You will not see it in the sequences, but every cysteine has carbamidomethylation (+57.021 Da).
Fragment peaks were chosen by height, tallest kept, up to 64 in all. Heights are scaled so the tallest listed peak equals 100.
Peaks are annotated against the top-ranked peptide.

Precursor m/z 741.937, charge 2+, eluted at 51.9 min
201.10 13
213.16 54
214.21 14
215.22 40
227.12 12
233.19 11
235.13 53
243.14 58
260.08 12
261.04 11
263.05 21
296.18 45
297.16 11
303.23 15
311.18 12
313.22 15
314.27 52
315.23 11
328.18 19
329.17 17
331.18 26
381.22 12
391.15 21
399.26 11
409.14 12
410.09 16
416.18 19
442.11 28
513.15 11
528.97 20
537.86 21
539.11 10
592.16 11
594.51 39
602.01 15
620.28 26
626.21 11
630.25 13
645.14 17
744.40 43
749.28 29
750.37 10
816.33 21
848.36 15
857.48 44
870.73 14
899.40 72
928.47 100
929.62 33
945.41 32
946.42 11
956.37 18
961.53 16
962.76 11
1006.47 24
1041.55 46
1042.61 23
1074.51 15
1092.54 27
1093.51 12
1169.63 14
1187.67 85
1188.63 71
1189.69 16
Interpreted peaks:
303.23 y2
416.18 y3
630.25 y5
744.40 y6
857.48 y7
928.47 y8
1041.55 y9
1169.63 y10
243.14 b2
314.27 b3
442.11 b4
626.21 b6
399.26 y3-NH3
296.18 b3-H2O
215.22 a2
929.62 y8 M+1
1042.61 y9 M+1
Best hit: LEAQIAINTLLQR (confidence 0.99)
Monoisotopic mass: 1481.8566 Da
Explained intensity: 36%
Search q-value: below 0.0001
From protein: Biotin biosynthesis cytochrome P450 (bioI, P53554)
Position in protein: 353-365
Measured neutral mass: 1481.859 Da

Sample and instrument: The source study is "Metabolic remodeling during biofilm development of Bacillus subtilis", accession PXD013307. organism=Bacillus subtilis subsp. subtilis NCIB 3610 = ATCC 6051 = DSM 10. The sample: strain: NCIB 3610; material: pellicle biofilm cells; time: 28 h. The protein sample was treated with trypsin for digestion. The technique used to fragment the peptides was HCD. Low-resolution MS/MS; allow 0.5 m/z on fragment masses.